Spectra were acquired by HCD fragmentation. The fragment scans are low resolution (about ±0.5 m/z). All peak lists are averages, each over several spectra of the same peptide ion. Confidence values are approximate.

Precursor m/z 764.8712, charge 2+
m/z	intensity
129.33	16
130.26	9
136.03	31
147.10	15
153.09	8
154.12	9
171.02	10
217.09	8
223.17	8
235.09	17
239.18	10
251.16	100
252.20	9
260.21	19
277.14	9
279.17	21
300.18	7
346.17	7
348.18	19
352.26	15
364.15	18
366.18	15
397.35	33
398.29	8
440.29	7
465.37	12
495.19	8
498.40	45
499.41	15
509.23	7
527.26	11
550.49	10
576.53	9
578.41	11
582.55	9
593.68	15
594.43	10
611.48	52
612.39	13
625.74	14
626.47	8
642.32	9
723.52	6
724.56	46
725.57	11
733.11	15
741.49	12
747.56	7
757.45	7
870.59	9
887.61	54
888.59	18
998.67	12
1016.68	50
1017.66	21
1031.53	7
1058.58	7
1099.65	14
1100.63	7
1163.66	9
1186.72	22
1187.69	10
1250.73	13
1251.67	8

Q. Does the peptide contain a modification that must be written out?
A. Yes. Modification(s): oxidation on M4.

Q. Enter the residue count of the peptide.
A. It contains 12 residues.

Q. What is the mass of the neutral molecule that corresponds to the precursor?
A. The m/z less the proton mass (1.00728), all multiplied by 2, is 1527.728 Da.

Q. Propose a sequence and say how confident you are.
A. DYSM(+15.99)EYILTHLK
Reliability: 0.99

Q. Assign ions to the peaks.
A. {"136.03": "Y immonium", "147.10": "y1+", "251.16": "a2+", "260.21": "y2+", "279.17": "b2+", "348.18": "b3-H2O+", "366.18": "b3+", "397.35": "y3+", "398.29": "y3+ M+1", "495.19": "b4-H2O+", "498.40": "y4+", "499.41": "y4+ M+1", "582.55": "y9++", "611.48": "y5+", "612.39": "y5+ M+1", "642.32": "b5+", "724.56": "y6+", "725.57": "y6+ M+1", "870.59": "y7-NH3+", "887.61": "y7+", "888.59": "y7+ M+1", "998.67": "y8-H2O+", "1016.68": "y8+", "1017.66": "y8+ M+1", "1031.53": "b8+", "1163.66": "y9+", "1250.73": "y10+", "1251.67": "y10+ M+1"}

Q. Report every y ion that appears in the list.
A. y1, y2, y3, y4, y5, y6, y7, y8, y9 and y10.